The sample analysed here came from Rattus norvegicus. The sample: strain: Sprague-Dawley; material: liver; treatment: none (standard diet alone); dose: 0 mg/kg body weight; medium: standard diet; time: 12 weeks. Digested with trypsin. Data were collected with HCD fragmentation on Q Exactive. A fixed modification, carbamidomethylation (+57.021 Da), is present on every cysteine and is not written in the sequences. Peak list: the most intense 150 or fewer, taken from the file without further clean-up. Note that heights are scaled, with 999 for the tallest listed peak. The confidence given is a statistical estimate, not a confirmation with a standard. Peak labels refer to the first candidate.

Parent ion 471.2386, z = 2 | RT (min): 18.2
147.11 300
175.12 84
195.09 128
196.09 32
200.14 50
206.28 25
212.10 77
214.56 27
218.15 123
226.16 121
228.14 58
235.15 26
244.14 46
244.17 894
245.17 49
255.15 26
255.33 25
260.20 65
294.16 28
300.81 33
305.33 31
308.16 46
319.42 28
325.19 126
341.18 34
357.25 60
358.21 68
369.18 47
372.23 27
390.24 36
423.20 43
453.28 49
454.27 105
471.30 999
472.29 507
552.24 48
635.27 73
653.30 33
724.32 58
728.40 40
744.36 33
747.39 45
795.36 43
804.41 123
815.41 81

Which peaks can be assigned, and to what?
mz,ion
147.11,y1+
218.15,y2+
390.24,y4+
747.39,y7+
804.41,y8+
195.09,b2+
294.16,b3+
423.20,b4+
212.10,b4++
552.24,b5+
653.30,b6+
724.32,b7+
795.36,b8+
200.14,y2-H2O+
372.23,y4-H2O+
635.27,b6-H2O+
196.09,b2+ M+1

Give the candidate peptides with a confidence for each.
HGVEETAAK 0.99

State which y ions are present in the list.
y1, y2, y4, y7 and y8.

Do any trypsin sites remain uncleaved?
Missed sites: 0.

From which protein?
17-beta-hydroxysteroid dehydrogenase 13 (Hsd17b13, Q5M875), residues 71 to 79.

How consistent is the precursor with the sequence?
Computed m/z 471.2380, giving +1.3 ppm error.